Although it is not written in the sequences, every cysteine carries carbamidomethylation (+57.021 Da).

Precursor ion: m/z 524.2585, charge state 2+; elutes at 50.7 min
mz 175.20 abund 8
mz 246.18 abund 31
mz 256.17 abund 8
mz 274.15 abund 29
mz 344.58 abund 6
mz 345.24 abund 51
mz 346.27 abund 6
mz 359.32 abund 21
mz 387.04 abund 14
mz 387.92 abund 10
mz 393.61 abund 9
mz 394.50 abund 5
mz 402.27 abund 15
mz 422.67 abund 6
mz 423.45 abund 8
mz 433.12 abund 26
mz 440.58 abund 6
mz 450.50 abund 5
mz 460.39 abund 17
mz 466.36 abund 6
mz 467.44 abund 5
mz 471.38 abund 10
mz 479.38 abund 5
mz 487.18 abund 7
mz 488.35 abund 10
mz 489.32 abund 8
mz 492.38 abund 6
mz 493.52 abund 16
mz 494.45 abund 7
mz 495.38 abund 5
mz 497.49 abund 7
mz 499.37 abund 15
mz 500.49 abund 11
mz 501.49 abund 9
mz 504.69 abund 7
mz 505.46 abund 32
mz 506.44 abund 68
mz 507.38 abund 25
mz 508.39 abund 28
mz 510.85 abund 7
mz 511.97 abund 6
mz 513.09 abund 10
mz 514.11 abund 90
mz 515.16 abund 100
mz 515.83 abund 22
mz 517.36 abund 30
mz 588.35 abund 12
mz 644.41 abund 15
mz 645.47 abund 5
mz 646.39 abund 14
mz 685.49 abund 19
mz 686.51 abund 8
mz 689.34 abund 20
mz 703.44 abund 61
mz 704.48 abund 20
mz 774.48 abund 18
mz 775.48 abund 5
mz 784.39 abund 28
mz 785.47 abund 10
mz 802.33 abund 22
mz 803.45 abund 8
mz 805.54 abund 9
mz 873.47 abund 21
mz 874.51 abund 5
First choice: [+27.9949]-SSAAGEGTLAR [90%]
Modified residues: formylation on the N-terminus; Elemental formula: C41H70N14O18; Cleavages seen: 9 of 10; Protein match: Latent-transforming growth factor beta-binding protein 2 (LTBP2, Q14767); Position in protein: 249-259
Matched peaks:
- 175.20: y1
- 359.32: y3
- 460.39: y4
- 517.36: y5
- 646.39: y6
- 703.44: y7
- 774.48: y8
- 423.45: y9++
- 274.15: b3
- 345.24: b4
- 402.27: b5
- 588.35: b7
- 689.34: b8
- 802.33: b9
- 873.47: b10
- 499.37: y5-H2O
- 256.17: b3-H2O
- 784.39: b9-H2O
- 246.18: y2 or a3
- 515.16: precursor-H2O++
- 704.48: y7 isotope
- 775.48: y8 isotope
- 785.47: b9-H2O isotope
- 803.45: b9 isotope
- 874.51: b10 isotope

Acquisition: The analysed material came from Homo sapiens. Sample conditions: material: carotid atherosclerotic plaque tissue; clinical group: carotid atherosclerosis; method: SDS-PAGE in-gel tryptic digest, label-free LC-MS/MS; fraction: gel band 1. The peptides come from proteins digested with trypsin. Fragmentation mode: CID. MS2 resolution: low (0.5 m/z tolerance).